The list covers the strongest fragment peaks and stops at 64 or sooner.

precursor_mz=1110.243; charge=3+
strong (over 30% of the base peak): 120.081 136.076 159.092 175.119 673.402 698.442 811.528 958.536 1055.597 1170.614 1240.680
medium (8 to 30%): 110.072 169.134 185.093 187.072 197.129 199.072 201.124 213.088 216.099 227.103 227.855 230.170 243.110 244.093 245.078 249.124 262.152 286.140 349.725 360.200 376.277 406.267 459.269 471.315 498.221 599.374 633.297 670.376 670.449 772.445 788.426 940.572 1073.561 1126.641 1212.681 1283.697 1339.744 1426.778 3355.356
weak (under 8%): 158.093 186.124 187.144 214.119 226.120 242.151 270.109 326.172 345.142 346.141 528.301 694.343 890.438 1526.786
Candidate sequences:
#1 [+229.1629]-LQQVIEDANVSQFTDQLPDGLDTLVGQR (confident)
Modified residues: a TMT 6/10/11-plex tag on the N-terminus
Chemical formula: C141[13C]4H235N38[15N]O50
Backbone bonds with an ion: 20 of 27
From protein: LD18126p (EG:171D11.2, Q8SWW9)
Location: 556-583
Protein's organism: Drosophila melanogaster
Observed mass: 3327.707 Da
Residues the ladder does not order: L1-Q2, Q12-T14, D15-Q16, G20-L21, T23-L24, G26-Q27
Identified fragments: y1 175.12, y3 360.20, y4 459.27, y6 673.40, y7 788.43, y9 958.54, y10 1073.56, y11 1170.61, y12 1283.70, y14 1526.79, b2 471.32, b3 599.37, b4 698.44, b5 811.53, b6 940.57, b7 1055.60, b8 1126.64, b9 1240.68, b10 1339.74, b11 1426.78, y1-NH3 158.09, a4 670.45, a9 1212.68, internal PD-CO 185.09, internal NV-CO 186.12, internal DA 187.07, internal PD 213.09, internal NV 214.12, internal SQ 216.10, internal QL 242.15, internal DQ 244.09, internal ED 245.08, internal FT 249.12, internal PDG 270.11, internal DGL 286.14, internal LPD 326.17, internal TDQ 345.14, internal PDGLD 498.22, F immonium 120.08, intact tag 230.17

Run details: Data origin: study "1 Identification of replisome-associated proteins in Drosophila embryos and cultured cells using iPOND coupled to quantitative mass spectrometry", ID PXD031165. Species of origin: Drosophila melanogaster. Recorded for this sample: extract: iPOND streptavidin pull-down of EdU-labelled nascent chromatin; multiplexed conditions: EdU pulse and thymidine chase replicates. Proteins were digested with trypsin. Method used for fragmentation: HCD.